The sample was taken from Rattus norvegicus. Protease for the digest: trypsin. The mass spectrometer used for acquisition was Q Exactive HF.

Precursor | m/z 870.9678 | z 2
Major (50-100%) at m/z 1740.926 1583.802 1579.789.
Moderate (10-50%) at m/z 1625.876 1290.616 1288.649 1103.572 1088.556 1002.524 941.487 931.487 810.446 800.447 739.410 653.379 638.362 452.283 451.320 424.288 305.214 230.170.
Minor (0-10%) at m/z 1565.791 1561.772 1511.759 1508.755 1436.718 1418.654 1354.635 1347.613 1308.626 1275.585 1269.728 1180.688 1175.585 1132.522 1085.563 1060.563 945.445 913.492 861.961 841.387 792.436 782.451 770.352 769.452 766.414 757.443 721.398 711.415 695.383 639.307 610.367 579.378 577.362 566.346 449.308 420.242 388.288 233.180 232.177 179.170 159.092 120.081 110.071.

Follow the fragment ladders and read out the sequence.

Precursor: m/z 870.9678; charge: 2+; neutral mass: 1739.921 Da.

Here is the y series, read from the C-terminus and starting from water plus a proton (19.018):
y1 451.320: +432.302 = K(+304.21)
y2 566.346: +115.026 = D
y3 653.379: +87.033 = S
y4 800.447: +147.068 = F
y5 931.487: +131.040 = M
y6 1002.524: +71.037 = A
y7 1103.572: +101.048 = T
Mass difference, last y ion to MH+: 637.36 = a gap consistent with F + W, after taking off the terminal +304.21

b ions, from the N-terminus, starting at a proton (1.007):
b1 452.283: +451.276 = F with the terminal +304.21
b2 638.362: +186.079 = W
b3 739.410: +101.048 = T
b4 810.446: +71.036 = A
b5 941.487: +131.041 = M
b6 1088.556: +147.069 = F
b7 1175.585: +87.029 = S
b8 1290.616: +115.031 = D
From the final b ion to the full peptide (MH+, water subtracted): 432.30 = K(+304.21)

Peptide matched to the spectrum: (+304.21)-FWTAMFSDK(+304.21), computed mass 1739.920 Da.

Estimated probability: 0.99
Labelled peaks:
precursor+	1740.926
b1+	452.283
y1+	451.320
b4+	810.446
b5+	941.487
b3+	739.410
y4+	800.447
y3+	653.379
y5+	931.487
y6+	1002.524
whole tag	305.214
b2+	638.362
y7+	1103.572
b8+	1290.616
b6+	1088.556
a1+	424.288
y2+	566.346
imm(W)	159.092
a2+	610.367
b7+	1175.585
b4-H2O+	792.436
a5+	913.492
b3-H2O+	721.398
a4+	782.451
a3+	711.415
a6+	1060.563
imm(F)	120.081
precursor-H2O++	861.961
y7-H2O+	1085.563